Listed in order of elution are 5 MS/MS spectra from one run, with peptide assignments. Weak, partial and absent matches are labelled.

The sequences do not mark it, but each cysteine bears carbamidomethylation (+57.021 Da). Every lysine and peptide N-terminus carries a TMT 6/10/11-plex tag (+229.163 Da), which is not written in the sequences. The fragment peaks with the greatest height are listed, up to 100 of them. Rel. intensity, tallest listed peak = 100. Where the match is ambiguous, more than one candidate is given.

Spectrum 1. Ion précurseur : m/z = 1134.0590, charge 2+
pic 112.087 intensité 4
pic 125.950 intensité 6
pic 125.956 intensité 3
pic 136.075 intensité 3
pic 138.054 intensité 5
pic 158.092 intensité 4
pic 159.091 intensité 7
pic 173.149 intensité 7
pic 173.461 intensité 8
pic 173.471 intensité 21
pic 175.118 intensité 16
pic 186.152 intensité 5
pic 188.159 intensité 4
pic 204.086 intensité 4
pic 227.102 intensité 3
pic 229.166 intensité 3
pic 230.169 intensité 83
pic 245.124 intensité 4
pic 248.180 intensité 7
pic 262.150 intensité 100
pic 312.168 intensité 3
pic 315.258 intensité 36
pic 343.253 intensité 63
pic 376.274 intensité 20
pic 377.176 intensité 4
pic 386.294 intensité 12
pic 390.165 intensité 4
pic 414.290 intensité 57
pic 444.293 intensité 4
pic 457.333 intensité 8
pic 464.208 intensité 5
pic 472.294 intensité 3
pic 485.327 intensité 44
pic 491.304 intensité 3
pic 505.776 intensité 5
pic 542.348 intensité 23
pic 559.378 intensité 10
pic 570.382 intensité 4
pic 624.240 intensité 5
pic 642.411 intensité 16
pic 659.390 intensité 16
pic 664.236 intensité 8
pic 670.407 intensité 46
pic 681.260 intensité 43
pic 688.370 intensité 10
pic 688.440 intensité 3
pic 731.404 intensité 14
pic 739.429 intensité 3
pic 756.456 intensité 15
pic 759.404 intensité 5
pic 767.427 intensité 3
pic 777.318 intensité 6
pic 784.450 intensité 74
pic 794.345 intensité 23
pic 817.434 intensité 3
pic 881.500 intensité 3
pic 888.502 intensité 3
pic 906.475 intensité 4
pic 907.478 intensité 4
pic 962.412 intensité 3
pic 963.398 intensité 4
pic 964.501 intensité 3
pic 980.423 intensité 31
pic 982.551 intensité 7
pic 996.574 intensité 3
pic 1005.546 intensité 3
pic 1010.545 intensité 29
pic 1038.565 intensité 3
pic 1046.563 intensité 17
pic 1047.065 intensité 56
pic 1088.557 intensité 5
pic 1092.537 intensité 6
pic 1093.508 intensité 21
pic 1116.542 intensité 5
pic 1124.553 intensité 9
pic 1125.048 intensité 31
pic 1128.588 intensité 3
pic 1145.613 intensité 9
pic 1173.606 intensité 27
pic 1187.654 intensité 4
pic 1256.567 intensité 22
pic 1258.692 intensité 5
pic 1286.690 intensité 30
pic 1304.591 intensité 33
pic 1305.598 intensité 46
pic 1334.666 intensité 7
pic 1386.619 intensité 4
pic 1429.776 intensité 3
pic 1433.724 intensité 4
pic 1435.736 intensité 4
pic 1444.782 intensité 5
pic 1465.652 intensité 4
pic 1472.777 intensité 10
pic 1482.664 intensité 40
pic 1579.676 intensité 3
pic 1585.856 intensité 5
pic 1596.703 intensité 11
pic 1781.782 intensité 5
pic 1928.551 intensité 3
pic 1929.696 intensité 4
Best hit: LAAGQNPEYLWIGCSDSR with an M+1 precursor, secure, 99%
Molecular formula: C96[13C]4H153N26[15N]O31S; Calculated monoisotopic mass: 2265.1051 Da; Backbone bonds with an ion: 17 of 17; Species: Chaetomium thermophilum
Ions assigned: 112.087 = immonium R-NH3; 136.075 = immonium Y; 158.092 = y1-NH3+; 159.091 = immonium W; 175.118 = y1+; 227.102 = int. PE; 230.169 = tag ion; 245.124 = y2-NH3+; 262.150 = y2+; 315.258 = a1+; 343.253 = b1+; 377.176 = y3+; 386.294 = a2+; 390.165 = int. PEY; 414.290 = b2+; 457.333 = a3+; 464.208 = y4+; 485.327 = b3+; 542.348 = b4+; 624.240 = y5+; 642.411 = a5+; 664.236 = y6-NH3+; 670.407 = b5+; 681.260 = y6+; 756.456 = a6+; 767.427 = b6-NH3+; 777.318 = y7-NH3+; 784.450 = b6+; 794.345 = y7+; 881.500 = b7+; 962.412 = y8-H2O+; 963.398 = y8-NH3+; 980.423 = y8+; 982.551 = a8+; 1010.545 = b8+; 1093.508 = y9+; 1124.553 = p-H2O++; 1125.048 = p-NH3++; 1145.613 = a9+; 1173.606 = b9+; 1256.567 = y10+; 1258.692 = a10+; 1286.690 = b10+; 1444.782 = a11+; 1472.777 = b11+; 1482.664 = y12+; 1579.676 = y13-NH3+; 1585.856 = b12+; 1596.703 = y13+; 1781.782 = y15+

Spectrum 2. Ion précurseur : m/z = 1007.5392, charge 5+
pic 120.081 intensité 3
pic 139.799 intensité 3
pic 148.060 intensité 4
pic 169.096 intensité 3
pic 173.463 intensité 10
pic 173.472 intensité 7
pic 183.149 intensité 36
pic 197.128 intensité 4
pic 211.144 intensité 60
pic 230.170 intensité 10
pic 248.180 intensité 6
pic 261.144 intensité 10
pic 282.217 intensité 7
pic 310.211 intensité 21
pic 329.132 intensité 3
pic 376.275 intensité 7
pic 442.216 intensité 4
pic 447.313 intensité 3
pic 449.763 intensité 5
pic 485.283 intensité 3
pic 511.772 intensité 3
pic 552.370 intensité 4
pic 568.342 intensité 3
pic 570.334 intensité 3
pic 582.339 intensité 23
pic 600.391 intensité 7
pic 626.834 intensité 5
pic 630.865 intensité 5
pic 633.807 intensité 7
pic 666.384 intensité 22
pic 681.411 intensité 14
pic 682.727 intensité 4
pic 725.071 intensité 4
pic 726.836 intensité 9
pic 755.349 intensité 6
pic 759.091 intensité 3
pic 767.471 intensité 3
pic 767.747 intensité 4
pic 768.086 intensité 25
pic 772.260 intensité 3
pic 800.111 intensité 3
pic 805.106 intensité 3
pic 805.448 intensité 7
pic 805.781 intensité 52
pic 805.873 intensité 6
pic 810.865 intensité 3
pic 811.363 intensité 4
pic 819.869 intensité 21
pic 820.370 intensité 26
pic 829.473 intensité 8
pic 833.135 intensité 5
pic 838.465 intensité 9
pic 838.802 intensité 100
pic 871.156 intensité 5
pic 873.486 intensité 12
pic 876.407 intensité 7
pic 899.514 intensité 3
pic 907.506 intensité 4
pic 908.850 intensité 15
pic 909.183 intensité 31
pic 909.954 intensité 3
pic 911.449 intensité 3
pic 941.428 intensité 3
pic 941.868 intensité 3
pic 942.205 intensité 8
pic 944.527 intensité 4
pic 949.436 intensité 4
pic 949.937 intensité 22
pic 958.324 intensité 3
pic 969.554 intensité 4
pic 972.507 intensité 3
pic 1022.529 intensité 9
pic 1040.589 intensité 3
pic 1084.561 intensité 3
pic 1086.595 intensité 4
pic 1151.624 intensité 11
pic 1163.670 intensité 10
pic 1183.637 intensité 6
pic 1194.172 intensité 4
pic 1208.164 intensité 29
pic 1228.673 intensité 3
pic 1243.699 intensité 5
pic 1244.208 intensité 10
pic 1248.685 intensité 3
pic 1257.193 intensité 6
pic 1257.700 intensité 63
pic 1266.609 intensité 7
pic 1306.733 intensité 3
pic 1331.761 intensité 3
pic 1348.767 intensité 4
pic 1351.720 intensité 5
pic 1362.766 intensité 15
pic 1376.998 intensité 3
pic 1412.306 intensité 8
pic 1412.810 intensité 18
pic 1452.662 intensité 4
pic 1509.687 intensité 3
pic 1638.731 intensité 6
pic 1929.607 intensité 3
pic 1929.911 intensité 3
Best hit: NRPAVPVAEPAPEKEEELVPLVPLVPPKEPEDEDGEGEIE with an M+3 precursor, probable, 90%
Molecular formula: C216[13C]12H364N49[15N]3O74; Calculated monoisotopic mass: 5029.6632 Da; Backbone bonds with an ion: 14 of 39; Species: Chaetomium thermophilum
Ions assigned: 148.060 = y1+; 169.096 = int. PA; 183.149 = int. PL-CO; 197.128 = int. VP; 211.144 = int. PL; 230.170 = tag ion; 261.144 = y2+; 310.211 = int. LVP; 552.370 = int. PPK; 582.339 = b9++; 630.865 = b10++; 666.384 = b11++; 681.411 = int. PPKE; 725.071 = b16+++; 767.471 = b5+; 768.086 = b17+++; 805.781 = b18+++; 838.802 = b19+++; 871.156 = b20+++; 907.506 = int. PPKEPE; 908.850 = b21+++; 909.183 = b21+++ 13C; 941.428 = y15-NH3++; 941.868 = b22+++; 942.205 = b22+++ 13C; 949.937 = y15++; 1151.624 = b17++; 1163.670 = b9+; 1208.164 = b18++; 1243.699 = b10-NH3+; 1248.685 = b19-H2O++; 1257.700 = b19++; 1331.761 = b11+; 1362.766 = b21++; 1412.306 = b22++; 1412.810 = b22++ 13C

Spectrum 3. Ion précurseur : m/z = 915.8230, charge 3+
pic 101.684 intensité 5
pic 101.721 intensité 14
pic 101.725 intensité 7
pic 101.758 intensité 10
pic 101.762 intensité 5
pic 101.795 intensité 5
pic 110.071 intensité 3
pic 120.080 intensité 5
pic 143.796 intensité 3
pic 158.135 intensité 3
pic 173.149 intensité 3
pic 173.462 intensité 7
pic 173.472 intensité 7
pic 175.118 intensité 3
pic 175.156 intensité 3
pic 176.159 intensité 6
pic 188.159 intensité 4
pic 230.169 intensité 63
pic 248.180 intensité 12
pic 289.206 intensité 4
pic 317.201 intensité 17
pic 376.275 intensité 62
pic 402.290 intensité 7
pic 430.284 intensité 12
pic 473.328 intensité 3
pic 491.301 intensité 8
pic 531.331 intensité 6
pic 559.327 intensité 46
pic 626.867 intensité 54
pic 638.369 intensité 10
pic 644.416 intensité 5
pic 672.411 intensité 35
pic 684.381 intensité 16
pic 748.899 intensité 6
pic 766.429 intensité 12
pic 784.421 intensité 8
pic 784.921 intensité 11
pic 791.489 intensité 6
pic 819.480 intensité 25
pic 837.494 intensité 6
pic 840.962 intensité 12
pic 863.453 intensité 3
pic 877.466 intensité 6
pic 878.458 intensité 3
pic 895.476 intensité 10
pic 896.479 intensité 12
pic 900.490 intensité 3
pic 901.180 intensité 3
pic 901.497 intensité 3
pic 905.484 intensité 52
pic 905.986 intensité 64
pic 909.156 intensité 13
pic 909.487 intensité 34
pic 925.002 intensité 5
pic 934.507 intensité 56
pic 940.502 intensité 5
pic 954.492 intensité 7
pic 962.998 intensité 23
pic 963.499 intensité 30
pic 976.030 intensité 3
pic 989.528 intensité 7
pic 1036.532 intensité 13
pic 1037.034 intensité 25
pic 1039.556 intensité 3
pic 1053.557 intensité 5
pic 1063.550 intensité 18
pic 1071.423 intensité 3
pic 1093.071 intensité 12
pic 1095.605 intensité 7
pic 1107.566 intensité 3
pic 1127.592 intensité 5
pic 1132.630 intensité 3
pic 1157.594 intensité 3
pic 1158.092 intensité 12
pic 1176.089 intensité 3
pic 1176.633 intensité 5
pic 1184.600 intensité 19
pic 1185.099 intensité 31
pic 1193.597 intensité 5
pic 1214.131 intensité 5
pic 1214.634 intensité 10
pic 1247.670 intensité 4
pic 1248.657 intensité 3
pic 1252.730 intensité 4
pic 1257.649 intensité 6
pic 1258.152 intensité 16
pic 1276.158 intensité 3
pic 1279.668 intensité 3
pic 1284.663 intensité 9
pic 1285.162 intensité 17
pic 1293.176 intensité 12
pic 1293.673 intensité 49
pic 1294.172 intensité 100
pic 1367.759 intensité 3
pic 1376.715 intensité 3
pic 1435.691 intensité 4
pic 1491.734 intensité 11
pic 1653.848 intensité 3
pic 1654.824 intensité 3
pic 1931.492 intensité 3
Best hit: SLELFN(deam)EIAEDKEQFDK with an M+2 precursor, probable, 90%
Molecular formula: C115[13C]12H198N23[15N]3O40; Calculated monoisotopic mass: 2742.4572 Da; Backbone bonds with an ion: 16 of 16; Species: Chaetomium thermophilum
Ions assigned: 120.080 = immonium F; 230.169 = tag ion; 289.206 = a1+; 317.201 = b1+; 376.275 = y1+; 402.290 = a2+; 430.284 = b2+; 491.301 = y2+; 531.331 = a3+; 559.327 = b3+; 626.867 = y6++; 638.369 = y3+; 644.416 = a4+; 672.411 = b4+; 684.381 = y7++; 748.899 = y8++; 766.429 = y4+; 784.421 = y9++; 784.921 = y9++ 13C; 791.489 = a5+; 819.480 = b5+; 840.962 = y10++; 877.466 = y5-H2O+; 895.476 = y5+; 896.479 = y11-H2O++; 905.484 = y11++; 905.986 = y11++ 13C; 909.156 = p-H2O+++; 909.487 = p-NH3+++; 925.002 = b12++; 934.507 = b6+; 954.492 = y12-NH3++; 962.998 = y12++; 963.499 = y12++ 13C; 989.528 = b13++; 1036.532 = y13++; 1037.034 = y13++ 13C; 1053.557 = b14++; 1063.550 = b7+; 1093.071 = y14++; 1157.594 = y15++; 1158.092 = y15++ 13C; 1176.089 = b16-NH3++; 1176.633 = b8+; 1184.600 = b16++; 1185.099 = b16++ 13C; 1214.131 = y16++; 1214.634 = y16++ 13C; 1247.670 = b9+; 1252.730 = y6+; 1367.759 = y7+; 1376.715 = b10+; 1491.734 = b11+

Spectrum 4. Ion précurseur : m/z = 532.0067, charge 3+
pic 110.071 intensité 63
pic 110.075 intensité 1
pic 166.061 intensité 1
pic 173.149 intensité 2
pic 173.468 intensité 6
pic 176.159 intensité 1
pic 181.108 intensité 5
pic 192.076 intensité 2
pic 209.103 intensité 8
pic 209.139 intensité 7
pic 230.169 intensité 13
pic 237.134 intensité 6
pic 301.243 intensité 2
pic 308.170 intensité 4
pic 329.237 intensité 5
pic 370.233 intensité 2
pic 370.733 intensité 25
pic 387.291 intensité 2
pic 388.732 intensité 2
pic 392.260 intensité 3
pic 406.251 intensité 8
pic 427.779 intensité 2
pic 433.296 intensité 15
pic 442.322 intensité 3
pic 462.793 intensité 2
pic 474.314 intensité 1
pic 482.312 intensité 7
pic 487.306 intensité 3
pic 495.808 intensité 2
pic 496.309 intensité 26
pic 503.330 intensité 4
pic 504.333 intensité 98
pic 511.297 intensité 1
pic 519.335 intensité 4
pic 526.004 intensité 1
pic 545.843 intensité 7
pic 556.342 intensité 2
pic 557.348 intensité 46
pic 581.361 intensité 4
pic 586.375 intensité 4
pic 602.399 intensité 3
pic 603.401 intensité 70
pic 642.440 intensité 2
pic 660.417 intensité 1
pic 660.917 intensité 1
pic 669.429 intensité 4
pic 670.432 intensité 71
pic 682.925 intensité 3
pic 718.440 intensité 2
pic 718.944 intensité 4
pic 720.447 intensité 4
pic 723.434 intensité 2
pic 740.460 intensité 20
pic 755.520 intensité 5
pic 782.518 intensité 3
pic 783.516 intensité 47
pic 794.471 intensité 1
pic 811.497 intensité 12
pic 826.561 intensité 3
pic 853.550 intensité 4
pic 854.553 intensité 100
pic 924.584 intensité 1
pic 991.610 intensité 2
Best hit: no reliable match

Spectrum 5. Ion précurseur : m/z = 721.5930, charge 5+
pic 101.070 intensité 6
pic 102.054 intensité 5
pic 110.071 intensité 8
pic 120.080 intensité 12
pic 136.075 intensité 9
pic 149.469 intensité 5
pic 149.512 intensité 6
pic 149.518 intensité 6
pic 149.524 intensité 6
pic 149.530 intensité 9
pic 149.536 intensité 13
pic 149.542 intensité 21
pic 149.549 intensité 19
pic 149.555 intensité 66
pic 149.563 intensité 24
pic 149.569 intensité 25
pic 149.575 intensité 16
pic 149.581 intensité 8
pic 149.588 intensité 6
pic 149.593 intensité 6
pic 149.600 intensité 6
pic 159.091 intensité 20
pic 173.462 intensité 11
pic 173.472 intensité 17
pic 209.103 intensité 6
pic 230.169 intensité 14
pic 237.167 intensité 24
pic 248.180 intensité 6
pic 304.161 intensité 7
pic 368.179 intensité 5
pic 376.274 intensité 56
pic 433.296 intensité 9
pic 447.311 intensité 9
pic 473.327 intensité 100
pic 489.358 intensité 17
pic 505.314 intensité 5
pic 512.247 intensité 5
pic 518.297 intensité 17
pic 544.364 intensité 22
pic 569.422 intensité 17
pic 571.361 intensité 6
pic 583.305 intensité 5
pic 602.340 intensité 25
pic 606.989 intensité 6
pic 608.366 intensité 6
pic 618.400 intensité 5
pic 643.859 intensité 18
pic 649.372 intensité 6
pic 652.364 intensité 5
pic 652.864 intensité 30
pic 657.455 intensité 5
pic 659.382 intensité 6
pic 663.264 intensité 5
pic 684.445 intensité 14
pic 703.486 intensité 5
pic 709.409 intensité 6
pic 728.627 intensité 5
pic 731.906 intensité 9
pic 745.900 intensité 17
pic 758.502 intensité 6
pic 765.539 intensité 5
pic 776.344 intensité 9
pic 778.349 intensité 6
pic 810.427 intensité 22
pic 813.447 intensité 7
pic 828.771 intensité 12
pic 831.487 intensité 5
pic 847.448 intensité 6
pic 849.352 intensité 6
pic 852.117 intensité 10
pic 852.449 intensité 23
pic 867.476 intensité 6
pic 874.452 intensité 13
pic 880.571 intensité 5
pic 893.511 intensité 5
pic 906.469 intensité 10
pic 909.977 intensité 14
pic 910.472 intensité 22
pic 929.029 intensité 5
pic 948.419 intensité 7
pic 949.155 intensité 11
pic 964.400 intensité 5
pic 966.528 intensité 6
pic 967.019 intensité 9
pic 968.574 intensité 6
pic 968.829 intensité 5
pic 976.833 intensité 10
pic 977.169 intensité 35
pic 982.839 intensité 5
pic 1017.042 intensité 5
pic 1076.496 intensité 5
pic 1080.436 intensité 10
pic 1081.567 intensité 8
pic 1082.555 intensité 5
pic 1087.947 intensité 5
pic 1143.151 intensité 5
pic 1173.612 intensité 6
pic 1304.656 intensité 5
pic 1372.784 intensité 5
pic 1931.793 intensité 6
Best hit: DGKFEPATWEQALTEIAHAYQTLAPK with an M+1 precursor, probable, 90%; DGKFEPATWEQALTEIAHAYQ(deam)TLAPK, outside chance, 5%
Either deamidation, or the instrument picked a heavier isotope.
Molecular formula: C157[13C]12H259N36[15N]3O47; Calculated monoisotopic mass: 3601.9389 Da; Backbone bonds with an ion: 17 of 25; Species: Chaetomium thermophilum
Ions assigned (best match): 101.070 = immonium Q; 102.054 = immonium E; 110.071 = immonium H; 120.080 = immonium F; 136.075 = immonium Y; 159.091 = immonium W; 209.103 = int. AH; 230.169 = tag ion; 237.167 = y2++; 376.274 = y1+; 473.327 = y2+; 518.297 = b5++; 544.364 = y3+; 602.340 = b7++; 643.859 = b8-H2O++; 652.864 = b8++; 657.455 = y4+; 745.900 = b9++; 758.502 = y5+; 810.427 = b10++; 852.117 = b19+++; 852.449 = b19+++ 13C; 874.452 = b11++; 906.469 = b20+++; 909.977 = b12++; 910.472 = b12++ 13C; 949.155 = b21+++; 982.839 = b22+++; 1017.042 = b14++; 1081.567 = b15++; 1173.612 = b17++

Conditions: Sample: Thermochaetoides thermophila. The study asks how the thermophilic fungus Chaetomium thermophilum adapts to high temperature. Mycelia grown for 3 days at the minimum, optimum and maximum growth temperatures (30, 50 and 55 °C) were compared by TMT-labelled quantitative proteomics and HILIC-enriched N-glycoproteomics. Sample details: strain: CGMCC 3.17990; material: mycelium; medium: CCM medium; time: 3 days growth; temperature: 30, 50 and 55 °C mixed in one TMT set; fraction: 6. Digestion was done with trypsin. Data were collected with HCD fragmentation on Q Exactive Plus.